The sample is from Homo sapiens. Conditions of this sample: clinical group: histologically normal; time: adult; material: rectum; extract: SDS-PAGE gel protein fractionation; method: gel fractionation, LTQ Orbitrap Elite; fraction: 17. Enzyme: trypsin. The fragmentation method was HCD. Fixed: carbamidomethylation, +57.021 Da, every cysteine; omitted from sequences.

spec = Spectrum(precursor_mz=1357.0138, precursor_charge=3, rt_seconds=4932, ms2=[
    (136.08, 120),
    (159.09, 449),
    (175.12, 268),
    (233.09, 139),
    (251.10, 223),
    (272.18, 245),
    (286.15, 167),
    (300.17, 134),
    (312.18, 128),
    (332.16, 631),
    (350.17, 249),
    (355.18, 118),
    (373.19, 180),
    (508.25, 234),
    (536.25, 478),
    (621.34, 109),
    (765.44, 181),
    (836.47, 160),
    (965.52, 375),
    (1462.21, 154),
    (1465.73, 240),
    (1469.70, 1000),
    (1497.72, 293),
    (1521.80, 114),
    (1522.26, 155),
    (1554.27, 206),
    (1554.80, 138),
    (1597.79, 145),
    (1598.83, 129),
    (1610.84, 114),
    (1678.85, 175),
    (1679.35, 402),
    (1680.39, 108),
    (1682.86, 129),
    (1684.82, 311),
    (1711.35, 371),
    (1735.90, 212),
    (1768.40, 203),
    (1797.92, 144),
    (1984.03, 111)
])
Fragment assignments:
- Y immonium, 136.08
- W immonium, 159.09
- y1, 175.12
- b2-H2O, 233.09
- b2, 251.10
- int. WI-CO, 272.18
- int. VW, 286.15
- int. WI, 300.17
- y2, 312.18
- b3-H2O, 332.16
- b3, 350.17
- int. SVW-H2O, 355.18
- int. SVW, 373.19
- a4, 508.25
- b4, 536.25
- y7, 765.44
- y8, 836.47
- y9, 965.52
- y13, 1469.70
- y14, 1597.79
- y15, 1684.82
- y16, 1797.92
Putative peptide: YSVWIGGSILASLSTFQQM[Oxidation]WISKPEYDEAGPSIVHR
Estimated confidence: 0.90
Theoretical neutral mass: 4068.0091 Da; Intensity explained: 64%; Bonds covered: 12 of 35; Species: Homo sapiens; Stretches of unproven order: Y1-S2, I5-W20, P24-D27, G30-V34